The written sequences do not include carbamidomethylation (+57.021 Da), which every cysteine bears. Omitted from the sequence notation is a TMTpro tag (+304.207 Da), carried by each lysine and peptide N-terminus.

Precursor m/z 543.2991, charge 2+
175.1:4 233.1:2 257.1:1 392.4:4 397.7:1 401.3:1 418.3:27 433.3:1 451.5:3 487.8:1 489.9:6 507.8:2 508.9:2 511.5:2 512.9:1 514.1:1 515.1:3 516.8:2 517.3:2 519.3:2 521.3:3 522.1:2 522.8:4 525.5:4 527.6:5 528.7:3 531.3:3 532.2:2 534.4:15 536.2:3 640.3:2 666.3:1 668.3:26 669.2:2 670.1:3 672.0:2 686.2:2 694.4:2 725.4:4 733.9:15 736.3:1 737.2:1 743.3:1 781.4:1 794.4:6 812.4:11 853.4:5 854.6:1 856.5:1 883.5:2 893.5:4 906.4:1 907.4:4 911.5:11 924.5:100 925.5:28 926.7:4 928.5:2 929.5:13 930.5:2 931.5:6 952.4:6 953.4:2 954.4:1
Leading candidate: SFEGSVR (prob. 95%)
Monoisotopic mass: 1084.5838 Da | Share of listed intensity explained: 31% | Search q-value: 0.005 | Termini: one end was not made by the enzyme | Residues whose order the peaks leave open: F2-E3
Peak labels:
  418.3 y4
  668.3 b3
  534.4 p-H2O^2+
  812.4 b5
  911.5 b6
  794.4 b5-H2O
  725.4 b4
  175.1 y1
  893.5 b6-H2O
  392.4 b1
  521.3 b2-H2O
  669.2 b3 isotope
  640.3 a3
  694.4 y6

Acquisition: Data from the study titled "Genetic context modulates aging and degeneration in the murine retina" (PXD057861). Organism: Mus musculus. Sample conditions: material: retina; mixed conditions: nine mouse strains at 4, 12 and 18 months, both sexes, plus pooled carrier channel. Digestion: trypsin. The fragmentation method was CID, and the measurements were made on Orbitrap Eclipse. Fragment masses are of low resolution, good to about 0.5 m/z.